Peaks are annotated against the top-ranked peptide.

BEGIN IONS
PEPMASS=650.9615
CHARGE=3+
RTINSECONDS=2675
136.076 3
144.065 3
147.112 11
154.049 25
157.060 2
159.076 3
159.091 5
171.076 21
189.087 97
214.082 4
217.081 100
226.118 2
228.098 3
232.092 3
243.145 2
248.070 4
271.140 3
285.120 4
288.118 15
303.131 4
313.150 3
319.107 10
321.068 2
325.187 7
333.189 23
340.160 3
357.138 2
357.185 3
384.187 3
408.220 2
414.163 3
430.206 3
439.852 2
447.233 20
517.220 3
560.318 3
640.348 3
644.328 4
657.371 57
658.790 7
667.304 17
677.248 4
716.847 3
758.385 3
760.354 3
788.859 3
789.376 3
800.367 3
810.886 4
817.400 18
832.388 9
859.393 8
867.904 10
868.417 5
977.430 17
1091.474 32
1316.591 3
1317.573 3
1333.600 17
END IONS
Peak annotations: y1 +K 147.112; y2 +W 333.189; y3 +N 447.233; y4 +L 560.318; y5 +P 657.371; y6 +C[+57.0215] 817.400; y7 +C[+57.0215] 977.430; y8 +N 1091.474; y9 +K[+114.0429] 1333.600; y9²⁺ 667.304; y10²⁺ +V 716.847; y11²⁺ +S 760.354; y12²⁺ +G 788.859; y13²⁺ +S 832.388; y14²⁺ +A 867.904; b2 +SE 217.081; b3 +A 288.118; y3-NH3 430.206; y5-NH3 640.348; y6-NH3 800.367; y9-NH3 1316.591; y9-NH3²⁺ 658.790; y14-NH3²⁺ 859.393; b4-H2O 357.138; b5-H2O 414.163; a2 189.087; int AS 159.076; int SGS-H2O 214.082; int SGS 232.092; int ASGS 303.131; int C[+57.0215]C[+57.0215] 321.068; int PLN 325.187; int K[+114.0429]N 357.185; int K[+114.0429]NC[+57.0215] 517.220; int K[+114.0429]NC[+57.0215]C[+57.0215] 677.248; Imm-W 159.091
Suggested sequence: SEASGSVK[+114.0429]NC[+57.0215]C[+57.0215]PLNWK (99%)
Modified residues: a diglycine remnant of ubiquitin on K8, carbamidomethylation on C10 and carbamidomethylation on C11; Elemental formula: C80H127N25O28S2; Mass error: -5.0 ppm; Backbone bonds with an ion: 14 of 15; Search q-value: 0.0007; Source protein: C-type lectin domain family 4 member E (Clec4e, Q9R0Q8); Position in protein: 70-85; Species: Mus musculus; Measured neutral mass: 1949.863 Da; Residues whose order the peaks leave open: S1-E2

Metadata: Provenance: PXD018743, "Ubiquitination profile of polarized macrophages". Origin (species): Mus musculus. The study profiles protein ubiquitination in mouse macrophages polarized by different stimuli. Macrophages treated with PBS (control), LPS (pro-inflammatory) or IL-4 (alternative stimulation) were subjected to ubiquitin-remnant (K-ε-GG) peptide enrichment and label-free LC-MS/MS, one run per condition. Experimental condition: material: macrophages; treatment: lipopolysaccharide; extract: K-ε-GG ubiquitin remnant peptide enrichment. Proteins were subjected to digestion with trypsin. The fragmentation method was HCD, and the measurements were made on Q Exactive.